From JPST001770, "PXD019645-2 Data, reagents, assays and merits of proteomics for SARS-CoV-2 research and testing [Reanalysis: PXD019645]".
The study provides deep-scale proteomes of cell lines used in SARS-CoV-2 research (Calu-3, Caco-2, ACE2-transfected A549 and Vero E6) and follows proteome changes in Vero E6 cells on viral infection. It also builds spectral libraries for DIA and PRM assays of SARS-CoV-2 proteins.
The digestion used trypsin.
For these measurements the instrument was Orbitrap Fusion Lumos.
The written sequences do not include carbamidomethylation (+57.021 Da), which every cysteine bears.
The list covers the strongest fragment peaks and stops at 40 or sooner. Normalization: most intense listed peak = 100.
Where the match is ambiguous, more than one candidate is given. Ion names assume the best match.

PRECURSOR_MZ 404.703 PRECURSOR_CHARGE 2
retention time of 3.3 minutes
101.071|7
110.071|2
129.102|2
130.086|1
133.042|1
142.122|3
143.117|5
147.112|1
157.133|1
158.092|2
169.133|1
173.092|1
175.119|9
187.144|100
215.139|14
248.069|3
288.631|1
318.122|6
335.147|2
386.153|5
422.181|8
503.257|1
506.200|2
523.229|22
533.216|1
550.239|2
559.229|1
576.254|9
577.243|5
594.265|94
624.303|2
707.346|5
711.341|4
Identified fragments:
| m/z | ion |
|---|---|
| 175.119 | y1 +R |
| 335.147 | y2 +C |
| 422.181 | y3 +S |
| 523.229 | y4 +T |
| 594.265 | y5 +A |
| 707.346 | y6 +L |
| 215.139 | b2 +TL |
| 158.092 | y1-17 |
| 318.122 | y2-17 |
| 506.200 | y4-17 |
| 576.254 | y5-18 |
| 577.243 | y5-17 |
| 288.631 | y5-18^2 |
| 187.144 | a2 |
| 173.092 | internal AT |
| 248.069 | internal SC |
| 133.042 | immonium C(cam) |
Assignment: TLATSCR (very strong)
PTMs: only the fixed ones
Formula: C31H57N11O12S
Calculated monoisotopic mass: 807.3909 Da
Bond coverage: 6 of 6
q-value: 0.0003
Observed mass: 807.391 Da
Order not shown by the fragments: none